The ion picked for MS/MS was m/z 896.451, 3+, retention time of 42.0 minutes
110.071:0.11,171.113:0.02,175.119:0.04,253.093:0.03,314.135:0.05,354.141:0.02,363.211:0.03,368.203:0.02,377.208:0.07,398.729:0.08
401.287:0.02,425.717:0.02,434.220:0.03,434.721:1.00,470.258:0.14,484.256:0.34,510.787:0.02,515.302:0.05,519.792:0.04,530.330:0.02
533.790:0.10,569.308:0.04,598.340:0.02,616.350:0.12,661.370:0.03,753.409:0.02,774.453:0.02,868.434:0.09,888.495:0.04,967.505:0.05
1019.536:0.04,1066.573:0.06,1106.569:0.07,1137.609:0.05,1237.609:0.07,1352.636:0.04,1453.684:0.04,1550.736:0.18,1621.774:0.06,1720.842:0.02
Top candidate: (tmt)-EGVTHDVVAPTDMSMNLMEIIR
Match probability: 99%
Explained intensity: 90%; Bond coverage: 18 of 21; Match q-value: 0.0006; Neutral mass: 2686.331 Da; Order not fixed by the main ion series: E1-V3
Peak assignments: y1 (175.119), y3 (401.287), y4 (530.330), y5 (661.370), y6 (774.453), y7 (888.495), y8 (1019.536), y9 (1106.569), y10 (1237.609), y11 (1352.636), y12 (1453.684), y13 (1550.736), y14 (1621.774), y15 (1720.842), b3 (515.302), b4 (616.350), b5 (753.409), b5++ (377.208), b6 (868.434), b6++ (434.721), b7 (967.505), b7++ (484.256), b8 (1066.573), b8++ (533.790), b9 (1137.609), b9++ (569.308), b4-H2O (598.340), b5-H2O++ (368.203), b6-H2O++ (425.717), internal VA (171.113), internal HD (253.093), internal PTD (314.135), internal THD (354.141), H immonium (110.071)

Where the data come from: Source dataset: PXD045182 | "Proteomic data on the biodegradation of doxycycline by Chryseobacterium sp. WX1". Biological source: Chryseobacterium sp. P567. Sample conditions: strain: WX1; material: cells; time: 24 h; medium: doxycycline degradation medium. Protease: trypsin. Spectra from Orbitrap Exploris 480, fragmentation method HCD.